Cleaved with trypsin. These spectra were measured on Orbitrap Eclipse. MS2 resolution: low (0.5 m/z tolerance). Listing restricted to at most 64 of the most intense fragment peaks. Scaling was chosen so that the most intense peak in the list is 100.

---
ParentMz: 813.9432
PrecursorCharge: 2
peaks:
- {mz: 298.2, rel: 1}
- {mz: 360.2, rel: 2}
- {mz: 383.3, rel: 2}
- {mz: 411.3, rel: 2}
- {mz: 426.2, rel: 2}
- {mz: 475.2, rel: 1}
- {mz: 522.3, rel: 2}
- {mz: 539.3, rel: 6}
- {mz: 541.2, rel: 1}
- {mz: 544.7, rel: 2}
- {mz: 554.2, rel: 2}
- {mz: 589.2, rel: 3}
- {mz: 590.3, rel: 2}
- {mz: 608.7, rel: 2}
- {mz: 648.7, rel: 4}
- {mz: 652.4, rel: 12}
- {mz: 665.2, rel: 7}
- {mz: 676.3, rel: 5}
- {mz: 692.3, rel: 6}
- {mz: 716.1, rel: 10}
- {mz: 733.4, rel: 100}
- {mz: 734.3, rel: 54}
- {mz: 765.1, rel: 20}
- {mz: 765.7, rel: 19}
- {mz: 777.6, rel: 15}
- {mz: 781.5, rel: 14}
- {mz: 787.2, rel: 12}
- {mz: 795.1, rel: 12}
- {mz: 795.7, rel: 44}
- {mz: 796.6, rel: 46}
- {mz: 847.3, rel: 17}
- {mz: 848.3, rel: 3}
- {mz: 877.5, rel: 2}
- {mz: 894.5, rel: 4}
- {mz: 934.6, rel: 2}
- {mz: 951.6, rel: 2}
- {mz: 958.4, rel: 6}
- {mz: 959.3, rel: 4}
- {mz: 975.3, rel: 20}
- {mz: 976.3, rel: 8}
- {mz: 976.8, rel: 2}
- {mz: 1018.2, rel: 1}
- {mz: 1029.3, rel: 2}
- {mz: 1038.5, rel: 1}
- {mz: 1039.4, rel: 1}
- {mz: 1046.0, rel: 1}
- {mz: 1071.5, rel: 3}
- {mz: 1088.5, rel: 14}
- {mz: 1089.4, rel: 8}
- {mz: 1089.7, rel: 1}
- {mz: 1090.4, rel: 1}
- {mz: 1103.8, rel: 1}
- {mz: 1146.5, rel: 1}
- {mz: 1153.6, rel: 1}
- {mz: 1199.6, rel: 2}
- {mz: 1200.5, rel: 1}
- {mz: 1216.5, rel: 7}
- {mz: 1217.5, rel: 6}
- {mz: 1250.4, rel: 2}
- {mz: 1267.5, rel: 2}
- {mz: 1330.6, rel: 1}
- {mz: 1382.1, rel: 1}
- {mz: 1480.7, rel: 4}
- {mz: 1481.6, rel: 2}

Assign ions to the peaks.
360.2 [y3] | 475.2 [y4] | 522.3 [b5-NH3] | 539.3 [b5] | 589.2 [y5] | 608.7 [y11++] | 652.4 [b6] | 665.2 [y12++] | 676.3 [y6] | 733.4 [y7] | 734.3 [y7 M+1] | 847.3 [y8] | 848.3 [y8 M+1] | 894.5 [b8] | 951.6 [b9] | 958.4 [y9-NH3] | 959.3 [y9-NH3 M+1] | 975.3 [y9] | 976.3 [y9 M+1] | 1038.5 [b10] | 1071.5 [y10-NH3] | 1088.5 [y10] | 1089.4 [y10 M+1] | 1216.5 [y11] | 1217.5 [y11 M+1] | 1480.7 [b14] | 1481.6 [b14 M+1]

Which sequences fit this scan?
LLALQLQNGSNDNVK - 99%

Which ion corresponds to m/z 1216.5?
The peak at m/z 1216.5 is the ion y11, which here means the last 11 residues (QLQNGSNDNVK), charge 1+.

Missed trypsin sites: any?
Missed cleavages: none.